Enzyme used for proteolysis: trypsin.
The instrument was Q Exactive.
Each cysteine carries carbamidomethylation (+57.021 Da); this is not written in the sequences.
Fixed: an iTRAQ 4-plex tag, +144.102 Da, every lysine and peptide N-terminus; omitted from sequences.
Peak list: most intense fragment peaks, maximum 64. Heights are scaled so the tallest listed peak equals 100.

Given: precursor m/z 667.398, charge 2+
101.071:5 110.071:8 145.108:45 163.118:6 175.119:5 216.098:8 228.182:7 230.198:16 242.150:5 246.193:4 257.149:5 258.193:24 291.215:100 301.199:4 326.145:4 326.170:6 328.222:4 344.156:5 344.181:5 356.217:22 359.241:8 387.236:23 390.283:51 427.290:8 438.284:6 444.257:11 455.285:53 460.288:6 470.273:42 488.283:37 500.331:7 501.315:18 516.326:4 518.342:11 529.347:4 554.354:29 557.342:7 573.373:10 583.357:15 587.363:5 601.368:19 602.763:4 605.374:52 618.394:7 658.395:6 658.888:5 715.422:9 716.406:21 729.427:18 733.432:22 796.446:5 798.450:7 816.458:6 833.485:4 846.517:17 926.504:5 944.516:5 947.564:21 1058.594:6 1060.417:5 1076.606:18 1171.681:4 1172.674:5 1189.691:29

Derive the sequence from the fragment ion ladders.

The precursor's neutral mass is 1332.781 Da, given m/z 667.398 and charge 2+.

y ladder, starting at 19.018 for water plus a proton, read from the C-terminus:
y1 291.215: +272.197 = K(+144.10)
y2 390.283: +99.068 = V
y3 518.342: +128.059 = Q
y4 605.374: +87.032 = S
y5 733.432: +128.058 = Q
y6 846.517: +113.085 = L/I
y7 947.564: +101.047 = T
y8 1076.606: +129.042 = E
Whole peptide (MH+) minus the last y ion: 257.18 = L/I with the terminal +144.10

b series | from N-terminus | start H+ (1.007):
b1 258.193: +257.186 = L/I with the terminal +144.10
b2 387.236: +129.043 = E
b3 488.283: +101.047 = T
b4 601.368: +113.085 = L/I
b5 729.427: +128.059 = Q
b6 816.458: +87.031 = S
b7 944.516: +128.058 = Q
Difference between MH+ less water and the last b ion: 371.26 = maybe K(+144.10) + V; order not shown

The spectrum matches LETLQSQVK, whose calculated mass is 1332.786 Da. The masses do not tell L from I, so that choice is not read from the ladders.

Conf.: 99%
Peak labels: Q immonium (101.071), intact tag (145.108), internal QS (216.098), a1 (230.198), internal LQ (242.150), b1 (258.193), y1 (291.215), internal QSQ-H2O (326.145), internal ETL-H2O (326.170), internal QSQ (344.156), internal ETL (344.181), a2 (359.241), b2 (387.236), y2 (390.283), a3 (460.288), b3-H2O (470.273), b3 (488.283), y3-H2O (500.331), y3-NH3 (501.315), y3 (518.342), a4 (573.373), b4-H2O (583.357), y4-H2O (587.363), b4 (601.368), y4 (605.374), p-H2O++ (658.395), p-NH3++ (658.888), y5-H2O (715.422), y5-NH3 (716.406), b5 (729.427), y5 (733.432), b6-H2O (798.450), b6 (816.458), y6 (846.517), b7-H2O (926.504), b7 (944.516), y7 (947.564), y8-H2O (1058.594), y8 (1076.606)